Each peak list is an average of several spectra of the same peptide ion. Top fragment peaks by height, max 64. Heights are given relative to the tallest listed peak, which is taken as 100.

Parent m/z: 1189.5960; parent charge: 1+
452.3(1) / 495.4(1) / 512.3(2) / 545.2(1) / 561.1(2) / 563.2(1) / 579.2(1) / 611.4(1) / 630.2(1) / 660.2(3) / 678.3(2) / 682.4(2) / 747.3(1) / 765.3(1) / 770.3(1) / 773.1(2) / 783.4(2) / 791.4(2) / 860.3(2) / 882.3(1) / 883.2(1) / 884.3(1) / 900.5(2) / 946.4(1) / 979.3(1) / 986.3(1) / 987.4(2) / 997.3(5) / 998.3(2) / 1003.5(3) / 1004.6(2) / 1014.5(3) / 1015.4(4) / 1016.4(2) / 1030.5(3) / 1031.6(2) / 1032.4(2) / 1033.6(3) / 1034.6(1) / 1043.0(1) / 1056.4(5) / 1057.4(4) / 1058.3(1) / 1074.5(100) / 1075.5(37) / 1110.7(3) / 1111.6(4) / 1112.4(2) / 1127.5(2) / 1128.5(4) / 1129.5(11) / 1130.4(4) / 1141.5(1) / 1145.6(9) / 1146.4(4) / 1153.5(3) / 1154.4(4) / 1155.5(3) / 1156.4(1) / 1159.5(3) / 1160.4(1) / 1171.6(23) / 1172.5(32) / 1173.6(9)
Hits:
1. DAGYTAVISHR (99%)
PTMs: none
Calculated mass: 1188.5887 Da
Backbone bonds with an ion: 2 of 10
Protein: Enolase (eno, P0A6P9)
Species: Escherichia coli
Marked peaks: 660.2 [b7-H2O] | 1003.5 [y9] | 1004.6 [y9 13C] | 1074.5 [y10] | 1075.5 [y10 13C] | 1171.6 [prec-H2O] | 1172.5 [prec-NH3]

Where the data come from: Organism of origin: Escherichia coli. Fragmentation was carried out by CID. The fragment scans are low resolution (about ±0.5 m/z).